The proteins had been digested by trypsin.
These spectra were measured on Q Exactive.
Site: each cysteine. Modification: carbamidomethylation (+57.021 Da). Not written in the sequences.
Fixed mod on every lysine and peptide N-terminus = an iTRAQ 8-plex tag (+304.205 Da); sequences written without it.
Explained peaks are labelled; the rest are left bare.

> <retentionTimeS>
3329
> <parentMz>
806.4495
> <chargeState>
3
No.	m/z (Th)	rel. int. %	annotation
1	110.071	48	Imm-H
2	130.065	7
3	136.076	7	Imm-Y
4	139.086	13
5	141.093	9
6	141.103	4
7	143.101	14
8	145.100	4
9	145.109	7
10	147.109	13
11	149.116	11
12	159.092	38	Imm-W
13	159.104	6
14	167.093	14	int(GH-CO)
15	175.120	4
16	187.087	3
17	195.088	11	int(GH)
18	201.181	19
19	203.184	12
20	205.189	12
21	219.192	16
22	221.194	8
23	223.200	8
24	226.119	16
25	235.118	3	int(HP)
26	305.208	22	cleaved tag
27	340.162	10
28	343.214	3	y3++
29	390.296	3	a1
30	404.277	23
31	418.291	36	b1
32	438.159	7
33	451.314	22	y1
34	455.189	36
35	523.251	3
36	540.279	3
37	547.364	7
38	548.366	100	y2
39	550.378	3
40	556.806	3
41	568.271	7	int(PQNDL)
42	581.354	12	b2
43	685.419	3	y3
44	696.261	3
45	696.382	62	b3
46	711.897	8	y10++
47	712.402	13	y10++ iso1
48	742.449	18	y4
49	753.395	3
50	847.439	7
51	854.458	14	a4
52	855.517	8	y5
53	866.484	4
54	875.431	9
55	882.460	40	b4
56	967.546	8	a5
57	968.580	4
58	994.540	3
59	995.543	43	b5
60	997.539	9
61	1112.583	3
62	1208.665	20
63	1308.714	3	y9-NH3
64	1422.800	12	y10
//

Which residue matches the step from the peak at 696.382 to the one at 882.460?
The gap equals 186.078 and corresponds to tryptophan (W), which has a residue mass of 186.079.

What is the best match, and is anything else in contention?
LYDWIPQNDLLGHPK (prob. 99%)

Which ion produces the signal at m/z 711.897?
At m/z 711.897: y10++, corresponding to the last 10 residues (PQNDLLGHPK), charge 2+.

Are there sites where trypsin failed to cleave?
It has none.

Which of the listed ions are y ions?
y1, y2, y3, y4, y5 and y10.